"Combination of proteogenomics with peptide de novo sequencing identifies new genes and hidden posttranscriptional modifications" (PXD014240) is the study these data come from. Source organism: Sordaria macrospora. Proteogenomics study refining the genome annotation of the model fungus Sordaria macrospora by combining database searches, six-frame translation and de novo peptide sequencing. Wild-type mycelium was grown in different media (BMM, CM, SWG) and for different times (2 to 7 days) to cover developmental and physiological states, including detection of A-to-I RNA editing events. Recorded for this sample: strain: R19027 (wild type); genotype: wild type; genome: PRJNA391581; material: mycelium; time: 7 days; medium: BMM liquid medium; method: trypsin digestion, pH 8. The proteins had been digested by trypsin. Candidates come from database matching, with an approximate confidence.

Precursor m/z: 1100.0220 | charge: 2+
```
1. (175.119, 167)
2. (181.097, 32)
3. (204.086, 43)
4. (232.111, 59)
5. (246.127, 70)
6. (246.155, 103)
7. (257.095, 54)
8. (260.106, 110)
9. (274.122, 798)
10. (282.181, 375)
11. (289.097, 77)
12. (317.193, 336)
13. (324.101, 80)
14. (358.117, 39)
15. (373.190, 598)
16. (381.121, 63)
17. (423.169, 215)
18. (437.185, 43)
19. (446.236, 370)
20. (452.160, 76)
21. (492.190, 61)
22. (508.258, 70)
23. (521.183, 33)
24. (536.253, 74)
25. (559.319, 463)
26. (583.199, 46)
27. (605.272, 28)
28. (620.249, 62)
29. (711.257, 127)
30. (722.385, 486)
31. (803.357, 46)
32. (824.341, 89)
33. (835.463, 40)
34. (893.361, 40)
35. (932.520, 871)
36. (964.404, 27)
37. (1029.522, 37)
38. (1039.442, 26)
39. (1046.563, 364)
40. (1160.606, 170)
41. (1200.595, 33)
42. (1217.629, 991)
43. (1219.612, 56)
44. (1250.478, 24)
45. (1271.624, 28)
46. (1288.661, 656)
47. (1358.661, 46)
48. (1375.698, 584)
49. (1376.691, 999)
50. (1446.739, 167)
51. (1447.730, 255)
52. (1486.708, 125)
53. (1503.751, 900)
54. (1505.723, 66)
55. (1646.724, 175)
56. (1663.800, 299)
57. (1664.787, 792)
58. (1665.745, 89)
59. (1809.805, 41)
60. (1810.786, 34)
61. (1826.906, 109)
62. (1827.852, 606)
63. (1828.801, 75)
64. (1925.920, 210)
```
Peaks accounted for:
175.12  y1
232.11  internal C(cam)V-CO
246.13  a2
246.16  y2
260.11  internal C(cam)V
274.12  b2
289.10  internal C(cam)GA
317.19  y3
324.10  internal YC(cam)
373.19  b3
381.12  internal YC(cam)G
423.17  internal C(cam)VY
446.24  y4
452.16  internal YC(cam)GA
508.26  a4
536.25  b4
559.32  y5
583.20  internal C(cam)VYC(cam)
722.39  y6
824.34  b7
835.46  y7
893.36  b8-H2O
932.52  y8
964.40  b9-H2O
1039.44  b10
1046.56  y9
1160.61  y10
1200.60  y11-NH3
1217.63  y11
1288.66  y12
1358.66  y13-NH3
1375.70  y13
1446.74  y14
1447.73  y14 isotope
1503.75  y15
1663.80  y16
1809.81  y17-NH3
1925.92  y18
Peptide matches: {"IC(cam)VYC(cam)GASAGNNPIYLEAAR": "near certain"}
Chemical formula: C94H147N27O30S2
Monoisotopic mass: 2198.0249 Da
Error: +2.1 ppm
Share of listed intensity explained: 71%
Cleavages seen: 18 of 19
Source protein: Uncharacterized protein (SMACR_06622, A0A8S8ZM73)
Taxon: Sordaria macrospora
Neutral mass: 2198.029 Da